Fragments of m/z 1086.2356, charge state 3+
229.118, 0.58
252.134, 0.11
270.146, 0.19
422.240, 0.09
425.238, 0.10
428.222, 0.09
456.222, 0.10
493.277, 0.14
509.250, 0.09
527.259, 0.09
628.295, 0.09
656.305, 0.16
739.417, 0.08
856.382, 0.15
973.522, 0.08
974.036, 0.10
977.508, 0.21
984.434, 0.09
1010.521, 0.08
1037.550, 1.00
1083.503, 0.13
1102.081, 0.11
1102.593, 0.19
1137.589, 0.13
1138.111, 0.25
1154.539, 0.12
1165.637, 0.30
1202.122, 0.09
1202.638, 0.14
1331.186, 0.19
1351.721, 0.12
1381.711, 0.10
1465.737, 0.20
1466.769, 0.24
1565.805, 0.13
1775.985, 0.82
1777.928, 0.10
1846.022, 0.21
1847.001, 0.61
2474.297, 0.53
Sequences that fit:
- VEVPATWAEAEGAVAPLVDSVKPNSFVAFQK, 0.99
Elemental formula: C150H230N36O45 | Error: +1.0 ppm | Cleavages seen: 17 of 30 | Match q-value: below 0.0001 | Source protein: assimilatory sulfite reductase (NADPH) (SMACR_00661, A0A8S8ZWQ2) | Position in protein: 576-606 | Measured neutral mass: 3255.685 Da | Order not shown by the fragments: V1-E2, V3-P4, A5-W7, E11-A13, P16-L17, S20-V21, P23-S25, F26-V27, F29-K31
Annotation:
229.118, 0.58 b2
252.134, 0.11 internal PAT-H2O
270.146, 0.19 internal PAT
422.240, 0.09 y3
425.238, 0.10 b4
428.222, 0.09 none
456.222, 0.10 internal PATW
493.277, 0.14 y4
509.250, 0.09 none
527.259, 0.09 internal PATWA
628.295, 0.09 none
656.305, 0.16 internal PATWAE
739.417, 0.08 y6
856.382, 0.15 none
973.522, 0.08 y18^2+
974.036, 0.10 none
977.508, 0.21 none
984.434, 0.09 none
1010.521, 0.08 none
1037.550, 1.00 y9
1083.503, 0.13 none
1102.081, 0.11 y21^2+
1102.593, 0.19 none
1137.589, 0.13 y22^2+
1138.111, 0.25 none
1154.539, 0.12 none
1165.637, 0.30 y10
1202.122, 0.09 y23^2+
1202.638, 0.14 none
1331.186, 0.19 none
1351.721, 0.12 y12
1381.711, 0.10 none
1465.737, 0.20 none
1466.769, 0.24 y13
1565.805, 0.13 y14
1775.985, 0.82 y16
1777.928, 0.10 none
1846.022, 0.21 none
1847.001, 0.61 y17
2474.297, 0.53 y24

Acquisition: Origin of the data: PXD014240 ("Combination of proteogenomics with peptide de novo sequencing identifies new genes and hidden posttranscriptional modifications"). The sample originates from Sordaria macrospora. The sample: strain: R19027 (wild type); genotype: wild type; genome: PRJNA391581; material: mycelium; time: 7 days; medium: BMM liquid medium; method: trypsin digestion, pH 8. Protease for the digest: trypsin.